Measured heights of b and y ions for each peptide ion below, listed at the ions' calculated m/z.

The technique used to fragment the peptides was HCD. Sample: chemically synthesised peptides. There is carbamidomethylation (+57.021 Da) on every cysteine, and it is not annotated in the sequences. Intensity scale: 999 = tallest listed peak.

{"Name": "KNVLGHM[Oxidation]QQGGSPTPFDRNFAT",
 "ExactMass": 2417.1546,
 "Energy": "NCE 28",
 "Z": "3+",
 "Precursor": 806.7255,
 "Mz": [120.066, 191.103, 243.145, 325.193, 342.214, 398.710, 455.298, 462.740, 484.235, 512.319, 526.769, 555.280, 583.285, 583.790, 608.315, 626.801, 627.306, 649.378, 675.833, 723.342, 726.357, 796.413, 848.417, 870.410, 905.931, 924.472, 967.463, 982.439, 1038.981, 1068.511, 1088.516, 1114.537, 1145.537, 1165.564, 1166.573, 1252.596, 1253.606, 1366.639],
 "i": [110, 40, 40, 60, 110, 30, 140, 100, 410, 40, 290, 110, 280, 320, 140, 30, 719, 150, 100, 100, 270, 60, 120, 110, 40, 40, 999, 110, 80, 150, 70, 100, 150, 609, 300, 60, 170, 100],
 "label": ["y1+", "y2+", "b2+", "b6++", "b3+", "b7++", "b4+", "b8++", "y8++", "b5+", "b9++", "b10++", "y10++", "b11++", "y5+", "y11++", "b12++", "b6+", "b13++", "y6+", "b14++", "b7+", "b16++", "y7+", "b17++", "b8+", "y8+", "y18++", "y19++", "y9+", "y20++", "b20++", "y21++", "y10+", "b11+", "y11+", "b12+", "y13+"]}

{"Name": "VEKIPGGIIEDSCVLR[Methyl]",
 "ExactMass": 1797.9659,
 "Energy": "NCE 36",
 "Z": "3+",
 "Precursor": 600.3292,
 "Mz": [189.135, 229.118, 281.163, 302.219, 357.213, 401.287, 454.284, 470.297, 561.318, 648.350, 665.345, 681.393, 763.377, 794.477, 892.419, 1005.503, 1232.630, 1329.683],
 "i": [430, 110, 20, 190, 80, 170, 20, 230, 200, 589, 50, 390, 829, 400, 999, 280, 20, 50],
 "label": ["y1+", "b2+", "y4++", "y2+", "b3+", "y3+", "b9++", "b4+", "y4+", "y5+", "y12++", "b7+", "y6+", "b8+", "y7+", "y8+", "y11+", "y12+"]}

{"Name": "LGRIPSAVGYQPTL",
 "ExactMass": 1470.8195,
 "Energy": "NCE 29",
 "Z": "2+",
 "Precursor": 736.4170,
 "Mz": [171.113, 233.150, 327.214, 330.202, 397.748, 426.259, 440.298, 458.261, 507.790, 571.819, 620.346, 670.870, 695.420, 794.488, 851.510, 1014.573, 1032.536, 1142.632],
 "i": [80, 160, 40, 849, 20, 50, 50, 50, 60, 60, 20, 10, 80, 240, 170, 230, 20, 999],
 "label": ["b2+", "y2+", "b3+", "y3+", "b8++", "b9++", "b4+", "y4+", "b10++", "b11++", "b12++", "b13++", "b7+", "b8+", "b9+", "b10+", "y10+", "b11+"]}

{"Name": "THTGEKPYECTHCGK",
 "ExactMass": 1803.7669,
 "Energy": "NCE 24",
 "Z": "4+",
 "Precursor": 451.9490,
 "Mz": [147.113, 204.134, 239.114, 251.116, 301.639, 327.664, 340.162, 364.165, 376.190, 381.655, 384.492, 397.183, 427.190, 446.176, 457.722, 481.210, 489.211, 501.224, 522.243, 522.894, 526.226, 527.708, 553.561, 568.580, 576.234, 602.271, 640.282, 654.321, 704.803, 733.314, 762.302, 891.345, 1054.408],
 "i": [20, 30, 509, 20, 20, 20, 70, 100, 30, 40, 629, 30, 240, 50, 10, 10, 150, 90, 20, 999, 210, 160, 100, 70, 729, 60, 40, 90, 20, 60, 50, 40, 20],
 "label": ["y1+", "y2+", "b2+", "y4++", "y5++", "b6++", "b3+", "y3+", "b7++", "y6++", "y9+++", "b4+", "y10+++", "y7++", "b8++", "b12+++", "y12+++", "y4+", "b9++", "y13+++", "b5+", "y8++", "b14+++", "y14+++", "y9++", "y5+", "y10++", "b6+", "y11++", "y12++", "y6+", "y7+", "y8+"]}

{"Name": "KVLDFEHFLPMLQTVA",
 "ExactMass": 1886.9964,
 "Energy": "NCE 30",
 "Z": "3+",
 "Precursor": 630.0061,
 "Mz": [189.123, 228.171, 290.171, 341.255, 418.230, 435.229, 456.282, 508.764, 565.306, 613.832, 679.352, 732.393, 735.894, 799.924, 850.447, 869.452, 1016.520, 1129.604, 1357.697, 1470.781],
 "i": [230, 20, 50, 10, 10, 50, 40, 70, 260, 260, 999, 30, 679, 330, 180, 40, 40, 230, 30, 10],
 "label": ["y2+", "b2+", "y3+", "b3+", "y4+", "b7++", "b4+", "b8++", "b9++", "b10++", "b11++", "b6+", "b12++", "b13++", "b14++", "b7+", "b8+", "b9+", "b11+", "b12+"]}

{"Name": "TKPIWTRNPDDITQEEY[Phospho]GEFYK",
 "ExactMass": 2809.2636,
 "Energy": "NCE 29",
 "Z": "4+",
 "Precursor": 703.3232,
 "Mz": [147.113, 230.150, 310.176, 327.203, 440.287, 442.226, 457.245, 508.194, 513.604, 572.715, 586.287, 605.322, 636.745, 643.309, 662.836, 687.268, 719.378, 769.902, 833.931, 886.338, 898.452, 962.974, 1015.381, 1144.423, 1177.521, 1185.999, 1324.664, 1373.530],
 "i": [170, 500, 280, 10, 20, 20, 270, 110, 50, 60, 50, 140, 30, 370, 999, 50, 629, 270, 200, 509, 150, 70, 280, 160, 50, 20, 20, 20],
 "label": ["y1+", "b2+", "y2+", "b3+", "b4+", "b11+++", "y3+", "y7++", "b13+++", "y8++", "y4+", "b10++", "y9++", "y5+", "b11++", "y10++", "b12++", "b13++", "b14++", "y6+", "b15++", "b16++", "y7+", "y8+", "b19++", "y18++", "b11+", "y10+"]}

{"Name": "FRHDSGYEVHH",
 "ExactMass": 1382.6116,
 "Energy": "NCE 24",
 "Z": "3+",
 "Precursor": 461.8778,
 "Mz": [156.077, 196.606, 221.121, 261.127, 278.635, 293.136, 304.177, 322.151, 342.659, 350.662, 371.169, 392.204, 414.685, 432.193, 441.236, 472.199, 496.715, 521.247, 540.728, 546.249, 556.263, 614.778, 618.779, 643.295, 684.310, 700.316, 741.331, 828.363, 863.379, 943.390, 992.422, 1091.490],
 "i": [999, 20, 70, 40, 619, 150, 80, 599, 160, 400, 100, 290, 140, 290, 140, 80, 549, 549, 60, 130, 180, 480, 50, 60, 200, 320, 300, 160, 80, 20, 130, 310],
 "label": ["y1+", "y3++", "b3++", "y4++", "b4++", "y2+", "b2+", "b5++", "y5++", "b6++", "y6++", "y3+", "y7++", "b7++", "b3+", "y8++", "b8++", "y4+", "y9++", "b9++", "b4+", "b10++", "y10++", "b5+", "y5+", "b6+", "y6+", "y7+", "b7+", "y8+", "b8+", "b9+"]}

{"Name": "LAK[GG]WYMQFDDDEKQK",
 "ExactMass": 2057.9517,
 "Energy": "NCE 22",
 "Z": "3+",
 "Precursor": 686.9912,
 "Mz": [147.113, 185.128, 381.685, 427.266, 439.199, 454.228, 512.733, 518.258, 532.309, 576.762, 591.792, 613.346, 642.282, 647.336, 649.305, 723.814, 762.363, 776.409, 816.854, 877.390, 907.449, 937.923, 956.930, 973.441, 1024.458, 1035.508, 1152.517],
 "i": [110, 210, 40, 400, 40, 50, 190, 130, 40, 180, 30, 160, 200, 80, 569, 320, 150, 170, 949, 350, 180, 999, 60, 509, 370, 130, 110],
 "label": ["y1+", "b2+", "y6++", "b3+", "y7++", "b6++", "y8++", "b7++", "y4+", "y9++", "b8++", "b4+", "y10++", "y5+", "b9++", "y11++", "y6+", "b5+", "y12++", "y7+", "b6+", "y13++", "b14++", "y14++", "y8+", "b7+", "y9+"]}

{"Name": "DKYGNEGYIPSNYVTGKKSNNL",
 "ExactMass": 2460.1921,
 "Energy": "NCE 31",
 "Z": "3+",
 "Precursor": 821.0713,
 "Mz": [244.129, 246.145, 360.188, 407.193, 431.243, 480.777, 562.309, 575.315, 578.257, 619.330, 662.846, 669.802, 707.299, 711.373, 751.333, 760.431, 764.321, 767.915, 861.479, 877.957, 927.384, 942.479, 960.547, 1028.011, 1040.468, 1109.542, 1123.611, 1224.553, 1237.654, 1338.596, 1421.738],
 "i": [360, 70, 50, 250, 160, 120, 100, 220, 70, 100, 60, 40, 100, 949, 150, 410, 130, 160, 999, 180, 400, 40, 360, 130, 739, 130, 110, 60, 60, 90, 290],
 "label": ["b2+", "y2+", "y3+", "b3+", "y8++", "y9++", "y10++", "y5+", "b5+", "y11++", "y12++", "b12++", "b6+", "y13++", "b13++", "y7+", "b7+", "y14++", "y8+", "y16++", "b8+", "y17++", "y9+", "y19++", "b9+", "y20++", "y10+", "b11+", "y11+", "b12+", "y13+"]}